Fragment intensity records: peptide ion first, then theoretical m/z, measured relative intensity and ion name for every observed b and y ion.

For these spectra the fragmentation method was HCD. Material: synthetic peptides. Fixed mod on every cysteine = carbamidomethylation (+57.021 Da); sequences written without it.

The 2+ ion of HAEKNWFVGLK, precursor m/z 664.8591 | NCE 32
147.113 41 y1
209.103 100 b2
260.197 18 y2
282.181 1 y5 2+
317.218 58 y3
338.146 16 b3
383.685 2 b6 2+
416.287 32 y4
457.219 2 b7 2+
466.241 9 b4
496.290 4 y8 2+
506.754 5 b8 2+
535.264 5 b9 2+
560.811 2 y9 2+
563.355 18 y5
580.284 3 b5
591.806 6 b10 2+
596.330 14 y10 2+
749.434 14 y6
766.363 12 b6
863.477 23 y7
913.432 17 b7
991.572 28 y8
1012.500 17 b8
1069.521 9 b9
1120.615 44 y9
1182.605 9 b10
1191.652 36 y10

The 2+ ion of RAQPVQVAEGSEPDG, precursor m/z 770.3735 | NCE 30
191.066 4 y2
288.119 100 y3
356.204 8 b3
390.230 6 b7 2+
417.162 3 y4
425.748 5 b8 2+
490.270 9 b9 2+
552.325 4 b5
680.384 9 b6
779.452 13 b7
850.489 12 b8
979.532 14 b9
1036.553 7 b10
1123.585 7 b11
1252.628 66 b12

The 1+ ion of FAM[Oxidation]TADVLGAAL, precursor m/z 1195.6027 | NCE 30
203.139 7 y2
219.113 9 b2
366.148 49 b3
467.196 26 b4
538.233 24 b5
653.260 100 b6
752.328 43 b7
865.412 21 b8
922.434 18 b9
993.471 18 b10

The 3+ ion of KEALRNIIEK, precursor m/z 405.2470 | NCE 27
147.113 24 y1
258.145 13 b2
276.155 10 y2
356.709 1 b6 2+
389.239 4 y3
413.251 14 b7 2+
443.279 3 y7 2+
469.793 11 b8 2+
478.798 39 y8 2+
534.314 20 b9 2+
543.319 100 y9 2+
825.494 1 b7

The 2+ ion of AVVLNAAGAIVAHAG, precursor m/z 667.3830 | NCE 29
171.113 73 b2
270.181 100 b3
284.135 33 y3
355.172 24 y4
383.265 16 b4
454.241 32 y5
476.254 2 y11 2+
497.308 7 b5
532.796 5 y12 2+
567.325 18 y6
568.345 21 b6
582.330 2 y13 2+
594.348 4 b13 2+
638.362 10 y7
639.382 6 b7
695.383 65 y8
766.421 68 y9
767.441 18 b9
837.458 41 y10
880.525 3 b10
951.501 73 y11
1064.585 49 y12
1163.653 12 y13